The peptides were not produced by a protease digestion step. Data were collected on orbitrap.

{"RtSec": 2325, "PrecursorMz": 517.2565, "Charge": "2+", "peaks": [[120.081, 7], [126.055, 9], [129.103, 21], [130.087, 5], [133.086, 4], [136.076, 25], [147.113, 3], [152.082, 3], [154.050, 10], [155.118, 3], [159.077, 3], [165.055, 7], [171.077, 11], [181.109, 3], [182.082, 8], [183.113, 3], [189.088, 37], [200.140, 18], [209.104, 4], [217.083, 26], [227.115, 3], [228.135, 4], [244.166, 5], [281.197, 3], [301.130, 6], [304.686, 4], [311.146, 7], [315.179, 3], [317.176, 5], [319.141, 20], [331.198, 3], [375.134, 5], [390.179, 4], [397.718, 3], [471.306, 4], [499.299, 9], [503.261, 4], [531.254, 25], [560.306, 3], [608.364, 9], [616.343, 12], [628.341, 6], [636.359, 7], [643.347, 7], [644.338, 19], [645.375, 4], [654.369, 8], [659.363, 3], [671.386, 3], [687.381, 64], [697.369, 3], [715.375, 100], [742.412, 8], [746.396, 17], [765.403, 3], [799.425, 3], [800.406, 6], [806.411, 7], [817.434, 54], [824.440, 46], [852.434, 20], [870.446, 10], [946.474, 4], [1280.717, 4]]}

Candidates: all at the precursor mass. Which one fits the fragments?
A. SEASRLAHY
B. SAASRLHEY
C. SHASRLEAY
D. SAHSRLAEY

A, SEASRLAHY.

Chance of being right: 99%
Fragment matches: 715.375 b7, 687.381 a7, 817.434 y7, 824.440 a8, 189.088 a2, 217.083 b2, 136.076 Y immonium, 531.254 b5, 852.434 b8, 319.141 y2, 644.338 b6, 746.396 y6, 616.343 a6, 182.082 y1, 301.130 y2-H2O, 800.406 y7-NH3, 946.474 y8, 209.104 internal AH, 503.261 y4, 390.179 y3, 697.369 b7-H2O, 315.179 internal ASR, 181.109 internal AH-CO, 659.363 y5, 799.425 y7-H2O, 159.077 internal AS